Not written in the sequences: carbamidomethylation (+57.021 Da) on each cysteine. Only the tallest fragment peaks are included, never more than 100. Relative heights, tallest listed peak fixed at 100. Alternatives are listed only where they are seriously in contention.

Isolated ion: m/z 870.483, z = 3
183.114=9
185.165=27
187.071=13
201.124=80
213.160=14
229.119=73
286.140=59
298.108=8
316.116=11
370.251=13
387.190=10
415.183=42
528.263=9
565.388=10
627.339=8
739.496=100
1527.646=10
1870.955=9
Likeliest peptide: VEGEVLLDGKDLYGPGIDPVLVRR
Confidence in the match: 0.60
Neutral mass: 2608.427 Da
Labelled peaks: 185.17 -> internal VL-CO | 187.07 -> internal EG | 201.12 -> a2 | 213.16 -> internal VL | 229.12 -> b2 | 286.14 -> b3 | 316.12 -> internal EGE | 370.25 -> y6++ | 387.19 -> a4 | 415.18 -> b4 | 627.34 -> b6 | 739.50 -> y6 | 1870.96 -> b18

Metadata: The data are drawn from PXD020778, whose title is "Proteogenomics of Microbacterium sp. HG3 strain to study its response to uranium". Taxon: Microbacterium sp. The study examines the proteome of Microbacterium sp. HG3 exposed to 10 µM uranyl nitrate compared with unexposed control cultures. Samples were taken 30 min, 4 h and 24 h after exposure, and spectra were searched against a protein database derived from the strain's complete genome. Experimental condition: strain: HG3. Cleaved with trypsin. Spectrometer: Q Exactive HF.